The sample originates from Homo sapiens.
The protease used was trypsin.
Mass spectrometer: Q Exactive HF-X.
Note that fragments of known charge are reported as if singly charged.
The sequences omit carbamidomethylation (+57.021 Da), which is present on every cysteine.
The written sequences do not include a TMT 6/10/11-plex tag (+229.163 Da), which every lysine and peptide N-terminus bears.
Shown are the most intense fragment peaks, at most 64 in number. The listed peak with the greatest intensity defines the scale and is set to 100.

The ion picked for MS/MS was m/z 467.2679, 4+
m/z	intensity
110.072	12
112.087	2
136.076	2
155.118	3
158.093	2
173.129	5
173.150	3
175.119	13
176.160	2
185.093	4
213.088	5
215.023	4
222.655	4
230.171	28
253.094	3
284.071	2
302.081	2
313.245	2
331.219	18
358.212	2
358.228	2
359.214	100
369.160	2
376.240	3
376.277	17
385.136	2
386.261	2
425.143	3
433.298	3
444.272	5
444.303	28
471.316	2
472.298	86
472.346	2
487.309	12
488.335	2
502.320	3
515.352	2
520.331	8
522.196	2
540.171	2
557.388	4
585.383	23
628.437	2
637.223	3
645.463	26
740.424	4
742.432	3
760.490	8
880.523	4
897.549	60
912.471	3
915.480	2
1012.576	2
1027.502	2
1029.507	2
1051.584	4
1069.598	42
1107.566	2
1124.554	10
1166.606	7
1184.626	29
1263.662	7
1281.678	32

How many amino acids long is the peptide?
Number of residues: 12.

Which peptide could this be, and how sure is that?
EILPDGDHDLKR (firm)

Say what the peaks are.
[(110.072, "imm. H"), (112.087, "imm. R-NH3"), (158.093, "y1-NH3+"), (175.119, "y1+"), (185.093, "int PD-CO"), (213.088, "int PD"), (230.171, "whole tag"), (253.094, "int DH"), (331.219, "a1+"), (359.214, "b1+"), (385.136, "int PDGD"), (425.143, "int DGDH"), (444.303, "a2+"), (472.298, "b2+"), (515.352, "y2-NH3+"), (522.196, "int PDGDH"), (557.388, "a3+"), (585.383, "b3+"), (628.437, "y3-NH3+"), (637.223, "int PDGDHD"), (645.463, "y3+"), (760.490, "y4+"), (880.523, "y5-NH3+"), (897.549, "y5+"), (1012.576, "y6+"), (1051.584, "y7-H2O+"), (1069.598, "y7+"), (1166.606, "y8-H2O+"), (1184.626, "y8+"), (1263.662, "y9-H2O+"), (1281.678, "y9+")]

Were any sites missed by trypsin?
No cut occurred after K11, so the count is 1.

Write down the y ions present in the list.
y1, y3, y4, y5, y6, y7, y8 and y9.

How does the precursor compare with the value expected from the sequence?
The error is +0.7 ppm relative to the theoretical m/z of 467.2676.